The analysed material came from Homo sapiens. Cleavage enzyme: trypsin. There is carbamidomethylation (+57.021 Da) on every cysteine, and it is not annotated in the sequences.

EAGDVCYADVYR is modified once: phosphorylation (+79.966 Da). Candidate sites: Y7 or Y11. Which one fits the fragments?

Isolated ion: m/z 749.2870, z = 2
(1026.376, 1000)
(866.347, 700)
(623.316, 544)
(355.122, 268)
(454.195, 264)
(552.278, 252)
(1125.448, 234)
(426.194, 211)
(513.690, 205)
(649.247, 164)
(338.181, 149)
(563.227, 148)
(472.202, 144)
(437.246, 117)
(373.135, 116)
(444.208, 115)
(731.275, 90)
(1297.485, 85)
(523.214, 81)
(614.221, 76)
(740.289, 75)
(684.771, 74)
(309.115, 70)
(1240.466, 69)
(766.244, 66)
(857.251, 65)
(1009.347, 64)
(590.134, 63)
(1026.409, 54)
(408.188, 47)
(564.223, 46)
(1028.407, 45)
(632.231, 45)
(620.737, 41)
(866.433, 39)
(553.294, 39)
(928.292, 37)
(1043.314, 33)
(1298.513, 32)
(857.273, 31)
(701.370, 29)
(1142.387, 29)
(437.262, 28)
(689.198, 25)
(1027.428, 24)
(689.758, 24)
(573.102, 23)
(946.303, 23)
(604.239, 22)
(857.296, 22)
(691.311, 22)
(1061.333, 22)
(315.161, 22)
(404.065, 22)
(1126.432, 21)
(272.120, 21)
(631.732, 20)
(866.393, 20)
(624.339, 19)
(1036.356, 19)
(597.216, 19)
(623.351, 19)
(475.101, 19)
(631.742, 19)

When tested against y2 at 338.181, y4 at 552.278 and y5 at 623.316, the placement at Y7 holds and the placement at Y11 does not. Y7 carries the modification: EAGDVCY[+79.9663]ADVYR.

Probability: 0.99
Interpreted peaks: 338.18 is y2; 437.25 is y3; 552.28 is y4; 623.32 is y5; 866.35 is y6; 1026.38 is y7; 513.69 is y7++; 1125.45 is y8; 563.23 is y8++; 1240.47 is y9; 620.74 is y9++; 1297.49 is y10; 649.25 is y10++; 684.77 is y11++; 373.14 is b4; 472.20 is b5; 632.23 is b6; 946.30 is b8; 1061.33 is b9; 1009.35 is y7-NH3; 355.12 is b4-H2O; 454.20 is b5-H2O; 614.22 is b6-H2O; 857.25 is b7-H2O; 928.29 is b8-H2O; 1043.31 is b9-H2O; 1142.39 is b10-H2O; 444.21 is a5; 604.24 is a6; 740.29 is p-H2O++; 404.07 is CY[+79.9663] internal; 475.10 is CY[+79.9663]A internal; 590.13 is CY[+79.9663]AD internal